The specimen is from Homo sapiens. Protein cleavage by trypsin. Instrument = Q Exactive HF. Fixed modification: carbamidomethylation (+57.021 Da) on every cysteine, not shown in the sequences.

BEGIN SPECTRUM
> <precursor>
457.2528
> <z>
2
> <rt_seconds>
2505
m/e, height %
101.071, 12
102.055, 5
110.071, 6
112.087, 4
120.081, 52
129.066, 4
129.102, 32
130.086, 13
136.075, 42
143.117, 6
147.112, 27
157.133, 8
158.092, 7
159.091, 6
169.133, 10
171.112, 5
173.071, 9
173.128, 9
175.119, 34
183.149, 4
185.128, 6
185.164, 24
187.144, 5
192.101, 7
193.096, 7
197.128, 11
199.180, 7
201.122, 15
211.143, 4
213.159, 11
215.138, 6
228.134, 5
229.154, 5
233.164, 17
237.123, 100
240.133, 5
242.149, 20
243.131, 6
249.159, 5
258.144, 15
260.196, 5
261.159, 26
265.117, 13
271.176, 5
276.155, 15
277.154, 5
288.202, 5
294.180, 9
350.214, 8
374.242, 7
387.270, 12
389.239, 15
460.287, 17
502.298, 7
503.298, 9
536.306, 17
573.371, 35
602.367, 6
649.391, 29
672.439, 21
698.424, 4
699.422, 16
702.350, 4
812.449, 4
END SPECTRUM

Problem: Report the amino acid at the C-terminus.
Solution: Lysine, i.e. K.

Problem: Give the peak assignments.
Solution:
- imm. F, 120.081
- y1-H2O, 129.102
- y1-NH3, 130.086
- imm. Y, 136.075
- y1, 147.112
- a2, 237.123
- y2-H2O, 258.144
- b2, 265.117
- y2, 276.155
- int(LFL), 374.242
- y3, 389.239
- y4, 536.306
- y5, 649.391
- y6, 812.449

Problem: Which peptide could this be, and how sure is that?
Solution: TYLFLQ(deam)K
Match confidence: very strong